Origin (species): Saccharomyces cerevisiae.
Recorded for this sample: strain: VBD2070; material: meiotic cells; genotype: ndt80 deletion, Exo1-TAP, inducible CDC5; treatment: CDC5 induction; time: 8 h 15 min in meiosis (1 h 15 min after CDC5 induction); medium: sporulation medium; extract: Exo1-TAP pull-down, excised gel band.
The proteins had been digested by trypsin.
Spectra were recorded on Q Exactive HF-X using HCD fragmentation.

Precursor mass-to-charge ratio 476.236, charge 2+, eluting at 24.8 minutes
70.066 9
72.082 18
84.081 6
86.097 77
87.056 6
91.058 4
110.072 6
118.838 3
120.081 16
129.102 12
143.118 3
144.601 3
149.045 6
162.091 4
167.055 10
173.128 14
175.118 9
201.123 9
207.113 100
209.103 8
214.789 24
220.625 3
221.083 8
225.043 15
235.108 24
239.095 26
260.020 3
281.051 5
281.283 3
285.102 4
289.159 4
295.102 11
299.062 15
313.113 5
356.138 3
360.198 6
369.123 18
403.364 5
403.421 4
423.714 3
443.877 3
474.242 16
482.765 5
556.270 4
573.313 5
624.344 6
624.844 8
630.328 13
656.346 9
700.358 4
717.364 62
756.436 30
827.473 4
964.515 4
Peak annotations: 72.082 immonium V; 87.056 immonium N; 120.081 immonium F; 175.118 y1; 207.113 a2; 235.108 b2; 289.159 y2; 360.198 y3; 423.714 y8-H2O^2+; 474.242 y4; 573.313 y5; 630.328 y6; 717.364 y7
Best candidate: SFSGVNANR
Chance of being right: 99%
Molecular formula: C39H62N14O14
Calculated monoisotopic mass: 950.4570 Da
Organism: Saccharomyces cerevisiae
Cleavage: one end was not made by the enzyme
Stretches of unproven order: S1-F2